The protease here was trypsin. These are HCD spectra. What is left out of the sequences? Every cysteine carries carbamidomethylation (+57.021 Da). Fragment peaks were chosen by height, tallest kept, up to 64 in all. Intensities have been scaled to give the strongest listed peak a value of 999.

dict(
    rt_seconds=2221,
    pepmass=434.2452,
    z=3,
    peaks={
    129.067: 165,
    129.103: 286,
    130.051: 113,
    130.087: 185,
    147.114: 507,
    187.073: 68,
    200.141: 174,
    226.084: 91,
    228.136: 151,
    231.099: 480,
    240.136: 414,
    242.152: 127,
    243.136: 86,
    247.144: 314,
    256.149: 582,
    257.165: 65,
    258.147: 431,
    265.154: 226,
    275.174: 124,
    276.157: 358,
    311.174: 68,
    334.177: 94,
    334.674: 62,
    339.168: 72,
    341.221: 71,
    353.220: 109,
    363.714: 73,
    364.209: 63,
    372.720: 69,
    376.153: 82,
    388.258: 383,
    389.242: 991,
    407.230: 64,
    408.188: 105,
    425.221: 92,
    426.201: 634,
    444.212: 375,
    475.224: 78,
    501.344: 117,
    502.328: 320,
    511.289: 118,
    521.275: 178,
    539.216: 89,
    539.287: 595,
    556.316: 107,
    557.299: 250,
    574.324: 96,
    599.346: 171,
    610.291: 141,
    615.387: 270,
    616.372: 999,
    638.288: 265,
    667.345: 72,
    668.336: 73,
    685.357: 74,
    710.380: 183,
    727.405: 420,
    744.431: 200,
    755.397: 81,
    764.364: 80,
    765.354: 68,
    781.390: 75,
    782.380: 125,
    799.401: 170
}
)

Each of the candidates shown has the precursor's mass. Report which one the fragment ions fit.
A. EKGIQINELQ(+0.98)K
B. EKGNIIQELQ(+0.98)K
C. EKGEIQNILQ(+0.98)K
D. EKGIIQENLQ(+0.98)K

Choice C, EKGEIQNILQ(+0.98)K.

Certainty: almost certain, 99%
Marked peaks:
ion	m/z
y5	616.37
y3	389.24
b4-H2O	426.20
b5-H2O	539.29
y1	147.11
b2	258.15
y6-NH3	727.41
b2-H2O	240.14
b4	444.21
y2	276.16
y4	502.33
y1-H2O	129.10
b5	557.30
y6	744.43
y1-NH3	130.09
internal NI-CO	200.14
y5-NH3	599.35
b7	799.40
internal NI	228.14
internal IQ	242.15
b7-NH3	782.38
b6-H2O++	334.18
internal EI	243.14
b7-H2O	781.39
b6	685.36
b6-NH3	668.34
b6-H2O	667.35
internal NIL	341.22
y6++	372.72
internal GE	187.07
y6-NH3++	364.21